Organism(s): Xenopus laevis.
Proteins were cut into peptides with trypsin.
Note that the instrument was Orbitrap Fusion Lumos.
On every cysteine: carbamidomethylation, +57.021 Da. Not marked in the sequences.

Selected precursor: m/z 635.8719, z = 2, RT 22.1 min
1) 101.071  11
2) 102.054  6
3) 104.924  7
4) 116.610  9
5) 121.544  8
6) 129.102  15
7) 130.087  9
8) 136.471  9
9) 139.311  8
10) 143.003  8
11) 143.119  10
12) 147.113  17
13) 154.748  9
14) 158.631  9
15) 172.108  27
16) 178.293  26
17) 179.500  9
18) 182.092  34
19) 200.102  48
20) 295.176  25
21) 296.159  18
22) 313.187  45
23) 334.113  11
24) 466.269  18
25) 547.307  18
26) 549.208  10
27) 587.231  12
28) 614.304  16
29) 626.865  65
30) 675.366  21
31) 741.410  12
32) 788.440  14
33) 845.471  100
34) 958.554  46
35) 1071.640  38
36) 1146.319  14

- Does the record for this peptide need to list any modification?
  None to report.

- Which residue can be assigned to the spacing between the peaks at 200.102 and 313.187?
  gap=113.085; residue=leucine or isoleucine (L/I); residue mass=113.084

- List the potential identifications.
  QAILGIQSEIAK (prob. 0.99)

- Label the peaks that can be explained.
  147.113 [y1], 547.307 [y5], 675.366 [y6], 845.471 [y8], 958.554 [y9], 1071.640 [y10], 200.102 [b2], 313.187 [b3], 129.102 [y1-H2O], 130.087 [y1-NH3], 182.092 [b2-H2O], 295.176 [b3-H2O], 296.159 [b3-NH3], 466.269 [b5-NH3], 101.071 [a1], 172.108 [a2], 626.865 [precursor-H2O(2+)], 102.054 [imm E]

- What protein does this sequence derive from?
  Uncharacterized protein LOC431885 isoform X1 (actn1.S, A0A8J0TMH9), residues 564 to 575 (shared; other genes: 1).

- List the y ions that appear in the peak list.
  y1, y5, y6, y8, y9 and y10.

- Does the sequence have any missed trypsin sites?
  Count: 0.